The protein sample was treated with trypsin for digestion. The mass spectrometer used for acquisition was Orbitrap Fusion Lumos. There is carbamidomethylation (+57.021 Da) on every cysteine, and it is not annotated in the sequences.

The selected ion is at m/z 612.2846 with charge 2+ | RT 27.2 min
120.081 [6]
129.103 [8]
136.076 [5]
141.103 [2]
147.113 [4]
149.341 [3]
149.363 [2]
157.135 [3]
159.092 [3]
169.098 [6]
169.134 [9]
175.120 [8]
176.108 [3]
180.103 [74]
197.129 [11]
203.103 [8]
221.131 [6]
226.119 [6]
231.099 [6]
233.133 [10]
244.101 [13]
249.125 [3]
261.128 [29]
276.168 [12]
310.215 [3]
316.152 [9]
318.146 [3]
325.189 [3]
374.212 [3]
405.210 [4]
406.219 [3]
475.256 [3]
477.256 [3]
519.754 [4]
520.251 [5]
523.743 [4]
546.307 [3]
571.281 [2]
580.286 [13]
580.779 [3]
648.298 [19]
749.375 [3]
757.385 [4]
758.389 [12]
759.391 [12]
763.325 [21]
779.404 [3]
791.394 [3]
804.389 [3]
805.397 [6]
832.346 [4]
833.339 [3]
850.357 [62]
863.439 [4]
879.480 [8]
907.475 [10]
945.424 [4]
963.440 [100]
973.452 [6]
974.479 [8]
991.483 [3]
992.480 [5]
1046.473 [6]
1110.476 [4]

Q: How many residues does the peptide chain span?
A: The peptide is 10 residues long.

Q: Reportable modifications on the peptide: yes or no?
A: Yes, it carries oxidation on M2.

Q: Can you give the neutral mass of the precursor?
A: The calculation (m/z − 1.00728) × 2 returns 1222.555 Da.

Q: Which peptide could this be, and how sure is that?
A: IM(+15.99)ISDNEETR
Probability: 99%

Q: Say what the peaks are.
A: y1 = 175.120 | y2 = 276.168 | y3 = 405.210 | y5 = 648.298 | y6 = 763.325 | y7 = 850.357 | y8 = 963.440 | y9 = 1110.476 | b2 = 261.128 | b3 = 374.212 | y7-H2O = 832.346 | y7-NH3 = 833.339 | y8-H2O = 945.424 | y9-CH4SO = 1046.473 | b2-CH4SO = 197.129 | b3-CH4SO = 310.215 | a2 = 233.133 | p-CH4SO^2 = 580.286 | ET-CO internal = 203.103 | ET internal = 231.099 | ISD internal = 316.152

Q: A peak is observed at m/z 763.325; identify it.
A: m/z 763.325 is identified as y6, representing the last 6 residues (DNEETR), charge 1+.